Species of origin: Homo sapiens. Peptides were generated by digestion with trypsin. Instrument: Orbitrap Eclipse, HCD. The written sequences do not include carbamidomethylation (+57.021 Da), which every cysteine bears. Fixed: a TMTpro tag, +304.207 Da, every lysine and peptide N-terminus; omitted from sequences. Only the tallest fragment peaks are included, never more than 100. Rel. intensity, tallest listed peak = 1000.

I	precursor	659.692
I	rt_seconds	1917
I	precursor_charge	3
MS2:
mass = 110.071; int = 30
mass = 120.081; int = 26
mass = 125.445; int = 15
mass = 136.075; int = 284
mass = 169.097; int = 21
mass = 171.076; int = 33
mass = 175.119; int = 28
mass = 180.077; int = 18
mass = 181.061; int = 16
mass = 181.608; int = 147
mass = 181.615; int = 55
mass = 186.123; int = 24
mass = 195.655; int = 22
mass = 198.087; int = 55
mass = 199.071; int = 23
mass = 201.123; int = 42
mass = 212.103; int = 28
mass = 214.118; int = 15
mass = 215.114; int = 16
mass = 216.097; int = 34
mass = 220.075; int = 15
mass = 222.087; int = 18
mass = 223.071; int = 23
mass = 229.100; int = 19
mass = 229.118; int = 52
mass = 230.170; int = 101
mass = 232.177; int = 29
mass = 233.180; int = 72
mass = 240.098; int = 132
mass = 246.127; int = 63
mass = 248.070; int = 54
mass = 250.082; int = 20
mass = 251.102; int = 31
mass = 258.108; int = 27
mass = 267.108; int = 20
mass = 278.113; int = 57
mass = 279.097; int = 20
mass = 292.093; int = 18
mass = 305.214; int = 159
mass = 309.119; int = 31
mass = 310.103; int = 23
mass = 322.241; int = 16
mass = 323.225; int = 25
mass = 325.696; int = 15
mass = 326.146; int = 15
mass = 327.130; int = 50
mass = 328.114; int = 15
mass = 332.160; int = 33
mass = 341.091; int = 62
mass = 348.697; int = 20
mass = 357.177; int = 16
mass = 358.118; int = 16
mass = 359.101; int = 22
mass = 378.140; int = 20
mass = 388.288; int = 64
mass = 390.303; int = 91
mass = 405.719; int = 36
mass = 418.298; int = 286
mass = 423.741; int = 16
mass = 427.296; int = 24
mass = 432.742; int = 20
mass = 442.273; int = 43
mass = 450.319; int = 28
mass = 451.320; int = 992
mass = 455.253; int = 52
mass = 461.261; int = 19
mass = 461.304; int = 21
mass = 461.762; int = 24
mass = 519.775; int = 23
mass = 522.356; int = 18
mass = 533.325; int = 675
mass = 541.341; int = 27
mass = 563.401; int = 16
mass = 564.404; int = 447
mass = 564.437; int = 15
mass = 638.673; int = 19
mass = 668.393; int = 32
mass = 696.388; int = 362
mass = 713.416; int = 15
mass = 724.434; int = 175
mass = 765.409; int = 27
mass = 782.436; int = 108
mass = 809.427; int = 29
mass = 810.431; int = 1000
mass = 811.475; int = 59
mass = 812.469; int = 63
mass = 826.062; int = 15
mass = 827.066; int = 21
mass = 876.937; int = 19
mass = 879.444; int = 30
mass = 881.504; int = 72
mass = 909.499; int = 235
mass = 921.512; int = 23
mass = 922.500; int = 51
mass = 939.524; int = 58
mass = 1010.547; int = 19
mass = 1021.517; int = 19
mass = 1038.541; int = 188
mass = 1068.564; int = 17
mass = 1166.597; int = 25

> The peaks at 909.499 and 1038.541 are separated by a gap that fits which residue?
The peaks are 129.042 apart, matching glutamate (E) with residue mass 129.043.

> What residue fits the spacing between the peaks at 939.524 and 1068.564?
The interval measures 129.040 and matches glutamate (E), residue mass 129.043.

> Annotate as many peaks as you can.
451.32 = y1+, 564.40 = y2+, 724.43 = y3+, 939.52 = y5+, 1068.56 = y6+, 418.30 = b1+, 533.33 = b2+, 696.39 = b3+, 810.43 = b4+, 909.50 = b5+, 1038.54 = b6+, 1166.60 = b7+, 921.51 = y5-H2O+, 922.50 = y5-NH3+, 461.26 = y5-H2O++, 1021.52 = b6-NH3+, 390.30 = a1+, 668.39 = a3+, 782.44 = a4+, 881.50 = a5+, 1010.55 = a6+, 186.12 = internal-NV-CO, 198.09 = internal-QS-H2O, 201.12 = internal-VE-CO, 214.12 = internal-NV, 216.10 = internal-QS, 220.08 = internal-SC-CO, 229.12 = internal-VE, 240.10 = internal-EQ-H2O, 248.07 = internal-SC, 251.10 = internal-DY-CO, 258.11 = internal-EQ, 278.11 = internal-YN, 279.10 = internal-DY, 357.18 = internal-VEQ, 136.08 = immonium Y, 305.21 = whole tag

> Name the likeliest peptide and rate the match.
IDYNVEQSCIK (99%)